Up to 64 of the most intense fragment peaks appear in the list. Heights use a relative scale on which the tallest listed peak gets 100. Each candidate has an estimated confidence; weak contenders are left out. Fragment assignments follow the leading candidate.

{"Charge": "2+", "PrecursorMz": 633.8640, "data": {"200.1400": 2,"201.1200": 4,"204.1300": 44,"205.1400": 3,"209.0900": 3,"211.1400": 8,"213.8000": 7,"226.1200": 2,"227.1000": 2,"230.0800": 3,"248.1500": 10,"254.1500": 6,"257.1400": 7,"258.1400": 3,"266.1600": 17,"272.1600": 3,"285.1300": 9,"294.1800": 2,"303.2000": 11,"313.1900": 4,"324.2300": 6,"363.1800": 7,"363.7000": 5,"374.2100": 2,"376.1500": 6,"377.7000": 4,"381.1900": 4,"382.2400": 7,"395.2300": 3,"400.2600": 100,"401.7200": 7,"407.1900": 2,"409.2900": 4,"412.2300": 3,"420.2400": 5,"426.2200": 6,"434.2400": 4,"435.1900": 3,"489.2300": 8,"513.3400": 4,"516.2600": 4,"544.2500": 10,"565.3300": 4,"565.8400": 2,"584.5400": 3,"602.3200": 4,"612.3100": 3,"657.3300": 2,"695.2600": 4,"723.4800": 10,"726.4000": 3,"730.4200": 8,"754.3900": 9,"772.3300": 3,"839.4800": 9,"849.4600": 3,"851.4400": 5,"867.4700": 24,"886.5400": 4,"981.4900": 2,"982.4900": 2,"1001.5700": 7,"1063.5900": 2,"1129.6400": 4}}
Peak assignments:
303.20 y3 +VGK
400.26 y4 +P
513.34 y5 +I
723.48 y7 +PL
886.54 y8 +Y
1001.57 y9 +D
1129.64 y10 +K
565.33 y10²⁺
266.16 b2 +HK
381.19 b3 +D
544.25 b4 +Y
754.39 b6 +PL
377.70 b6²⁺
867.47 b7 +I
434.24 b7²⁺
1063.59 b9 +PV
248.15 b2-H2O
363.18 b3-H2O
849.46 b7-H2O
516.26 a4
839.48 a7
254.15 int(PVG)
324.23 int(PLI)
374.21 int(YPL)
376.15 int(DYP)
407.19 int(KDY)
Shortlist:
1) HKDYPLIPVGK: 99%
Elemental formula: C60H95N15O15; Share of listed intensity explained: 58%; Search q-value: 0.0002; Protein: Catalase (Cat, P04762); Observed mass: 1265.713 Da; Termini: one end was not made by the enzyme; Residues the ladder does not order: P5-L6, G10-K11

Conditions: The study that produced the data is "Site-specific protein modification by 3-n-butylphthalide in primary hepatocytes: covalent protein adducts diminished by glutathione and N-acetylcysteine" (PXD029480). The origin of the sample is Rattus norvegicus. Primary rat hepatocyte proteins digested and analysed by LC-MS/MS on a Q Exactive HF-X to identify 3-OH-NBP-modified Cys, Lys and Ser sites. Protease: trypsin. Mass spectrometer: Q Exactive HF-X.